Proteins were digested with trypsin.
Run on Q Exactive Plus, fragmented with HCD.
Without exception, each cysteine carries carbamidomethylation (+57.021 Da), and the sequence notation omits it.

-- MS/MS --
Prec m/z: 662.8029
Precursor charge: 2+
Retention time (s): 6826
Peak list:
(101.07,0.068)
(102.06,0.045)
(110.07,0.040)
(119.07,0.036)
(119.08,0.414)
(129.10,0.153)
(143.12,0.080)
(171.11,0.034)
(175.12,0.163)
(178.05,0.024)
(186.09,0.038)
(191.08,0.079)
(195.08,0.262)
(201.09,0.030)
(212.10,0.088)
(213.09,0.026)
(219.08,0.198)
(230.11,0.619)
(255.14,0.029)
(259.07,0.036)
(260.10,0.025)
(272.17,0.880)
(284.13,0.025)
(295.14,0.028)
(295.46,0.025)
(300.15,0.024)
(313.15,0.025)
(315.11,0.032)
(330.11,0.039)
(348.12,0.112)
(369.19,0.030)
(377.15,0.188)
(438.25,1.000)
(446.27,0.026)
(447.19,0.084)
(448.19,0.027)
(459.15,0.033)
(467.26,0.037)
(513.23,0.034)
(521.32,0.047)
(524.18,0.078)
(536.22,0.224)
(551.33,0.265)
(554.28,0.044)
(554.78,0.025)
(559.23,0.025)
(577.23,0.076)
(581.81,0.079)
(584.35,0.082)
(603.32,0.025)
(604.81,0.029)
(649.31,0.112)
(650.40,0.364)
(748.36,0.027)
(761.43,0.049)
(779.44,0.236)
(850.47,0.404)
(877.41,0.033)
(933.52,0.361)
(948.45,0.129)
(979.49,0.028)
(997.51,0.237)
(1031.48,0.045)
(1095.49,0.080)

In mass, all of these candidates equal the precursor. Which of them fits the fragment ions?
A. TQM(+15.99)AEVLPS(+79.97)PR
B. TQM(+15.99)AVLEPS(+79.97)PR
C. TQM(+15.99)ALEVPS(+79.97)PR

Candidate A.

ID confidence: 0.99
What each peak is: 438.25 y4-H3PO4+; 272.17 y2+; 230.11 b2+; 850.47 y8-H3PO4+; 650.40 y6-H3PO4+; 551.33 y5-H3PO4+; 997.51 y9-H3PO4+; 779.44 y7-H3PO4+; 536.22 y4+; 219.08 internal M(+15.99)A; 377.15 b3+; 175.12 y1+; 948.45 y8+; 348.12 internal M(+15.99)AE; 649.31 y5+; 212.10 b2-H2O+; 447.19 internal M(+15.99)AEV; 1095.49 y9+; 191.08 internal M(+15.99)A-CO; 577.23 b5+; 101.07 imm. Q; 102.06 imm. E; 330.11 internal M(+15.99)AE-H2O; 513.23 b5-CH4SO+; 877.41 y7+; 201.09 internal AE; 255.14 y2-NH3+; 448.19 b4+; 748.36 y6+; 213.09 b2-NH3+; 313.15 b3-CH4SO+; 300.15 internal AEV